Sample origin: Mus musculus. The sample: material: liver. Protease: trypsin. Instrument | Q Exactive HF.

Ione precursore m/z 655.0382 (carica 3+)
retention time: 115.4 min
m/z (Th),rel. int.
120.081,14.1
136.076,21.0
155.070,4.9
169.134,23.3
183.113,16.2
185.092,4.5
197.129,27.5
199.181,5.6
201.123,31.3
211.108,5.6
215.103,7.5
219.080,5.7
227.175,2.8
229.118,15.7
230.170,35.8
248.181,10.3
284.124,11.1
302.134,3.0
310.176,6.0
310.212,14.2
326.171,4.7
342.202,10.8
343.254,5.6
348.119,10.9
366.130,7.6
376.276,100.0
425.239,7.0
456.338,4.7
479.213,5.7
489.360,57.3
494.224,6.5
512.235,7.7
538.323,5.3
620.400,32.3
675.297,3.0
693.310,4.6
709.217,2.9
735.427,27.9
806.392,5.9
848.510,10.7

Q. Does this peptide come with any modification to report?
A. Yes, it has a TMT 6/10/11-plex tag on K15.

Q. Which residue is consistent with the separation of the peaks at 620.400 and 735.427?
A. Subtraction gives 115.027, which matches the residue mass of aspartate (D) (115.027).

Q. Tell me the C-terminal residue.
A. Lysine, K.

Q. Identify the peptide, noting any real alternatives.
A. EVVDSYLPVILDMIK[TMT6plex]
Assignment confidence: 99%
Alternatives: -

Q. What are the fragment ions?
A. 376.276 y1 | 489.360 y2 | 620.400 y3 | 735.427 y4 | 848.510 y5 | 229.118 b2 | 693.310 b6 | 806.392 b7 | 211.108 b2-H2O | 310.176 b3-H2O | 512.235 b5-H2O | 675.297 b6-H2O | 201.123 a2 | 169.134 int(PV-CO) | 197.129 int(PV) | 199.181 int(IL-CO) | 215.103 int(VD) | 227.175 int(IL) | 284.124 int(VDS-H2O) | 302.134 int(VDS) | 310.212 int(LPV) | 342.202 int(ILD) | 348.119 int(DSY-H2O) | 366.130 int(DSY) | 479.213 int(DSYL) | 538.323 int(PVILD) | 136.076 imm(Y) | 230.170 cleaved tag

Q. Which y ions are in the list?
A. y1, y2, y3, y4 and y5.

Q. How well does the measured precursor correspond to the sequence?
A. That is an error of -1.2 ppm, since the calculated m/z is 655.0390.